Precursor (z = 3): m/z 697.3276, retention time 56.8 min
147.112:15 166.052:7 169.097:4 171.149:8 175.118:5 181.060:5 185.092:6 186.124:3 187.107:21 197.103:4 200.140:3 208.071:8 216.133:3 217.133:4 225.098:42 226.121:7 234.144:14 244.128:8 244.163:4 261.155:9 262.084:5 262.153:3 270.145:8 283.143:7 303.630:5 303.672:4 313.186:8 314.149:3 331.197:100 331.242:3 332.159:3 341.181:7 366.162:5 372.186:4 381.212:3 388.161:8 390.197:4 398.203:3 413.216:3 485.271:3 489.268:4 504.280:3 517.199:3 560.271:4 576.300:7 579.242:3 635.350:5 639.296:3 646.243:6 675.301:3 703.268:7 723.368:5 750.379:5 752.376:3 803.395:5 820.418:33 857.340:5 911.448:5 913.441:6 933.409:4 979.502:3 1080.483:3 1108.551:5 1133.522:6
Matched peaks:
225.098	b2
820.418	y7
147.112	y1
261.155	y2
388.161	b3
244.128	y2-NH3
576.300	y5
341.181	int PGK(cm)
703.268	b6
646.243	b5
723.368	y6
857.340	b8
803.395	y7-NH3
390.197	y3
372.186	y3-H2O
560.271	int PFSVE
197.103	a2
489.268	y4
517.199	b4
675.301	b12-H2O²⁺
579.242	b10²⁺
314.149	int PFS-H2O
398.203	int GPGK(cm)
332.159	int PFS
Top candidate: SHYEEGPGK(cm)NLPFSVENK
Conf.: likely, 70%
Measured neutral mass: 2088.961 Da

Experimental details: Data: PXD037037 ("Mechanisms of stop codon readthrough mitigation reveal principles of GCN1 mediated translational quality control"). Species listed for the study: Caenorhabditis elegans and Homo sapiens. The protein sample was treated with trypsin for digestion. Instrument and fragmentation method: Q Exactive HF, HCD.